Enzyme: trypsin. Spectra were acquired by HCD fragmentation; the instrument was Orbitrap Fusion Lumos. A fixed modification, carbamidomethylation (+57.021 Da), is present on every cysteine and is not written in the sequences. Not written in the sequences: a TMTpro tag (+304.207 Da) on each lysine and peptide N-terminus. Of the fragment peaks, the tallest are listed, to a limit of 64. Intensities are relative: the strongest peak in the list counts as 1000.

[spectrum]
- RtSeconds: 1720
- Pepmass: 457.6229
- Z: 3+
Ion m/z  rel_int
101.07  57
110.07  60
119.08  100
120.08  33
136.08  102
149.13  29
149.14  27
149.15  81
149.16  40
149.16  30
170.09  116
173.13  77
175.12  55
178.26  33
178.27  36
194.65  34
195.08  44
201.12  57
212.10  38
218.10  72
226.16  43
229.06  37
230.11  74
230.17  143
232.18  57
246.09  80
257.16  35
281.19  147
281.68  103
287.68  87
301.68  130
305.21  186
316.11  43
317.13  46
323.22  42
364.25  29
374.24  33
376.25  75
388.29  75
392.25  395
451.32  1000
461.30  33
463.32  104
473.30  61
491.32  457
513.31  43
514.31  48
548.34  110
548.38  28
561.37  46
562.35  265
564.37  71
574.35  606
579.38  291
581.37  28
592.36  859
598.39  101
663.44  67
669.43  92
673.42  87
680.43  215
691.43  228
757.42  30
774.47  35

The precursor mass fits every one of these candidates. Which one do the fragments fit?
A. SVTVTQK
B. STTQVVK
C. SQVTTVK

A
Matched b and y ions per candidate: 8 for A, 3 for B and 3 for C.

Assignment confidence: 0.99
Fragment matches:
- 451.32: y1
- 592.36: b3
- 574.35: b3-18
- 491.32: b2
- 392.25: b1
- 579.38: y2
- 562.35: y2-17
- 691.43: b4
- 680.43: y3
- 305.21: whole tag
- 463.32: a2
- 281.68: y2-17^2
- 673.42: b4-18
- 173.13: VT-28 internal
- 230.11: TQ internal
- 564.37: a3
- 663.44: a4
- 473.30: b2-18
- 201.12: VT internal
- 101.07: immonium Q
- 561.37: y2-18
- 226.16: y1^2
- 212.10: TQ-18 internal
- 774.47: b5-18
- 364.25: a1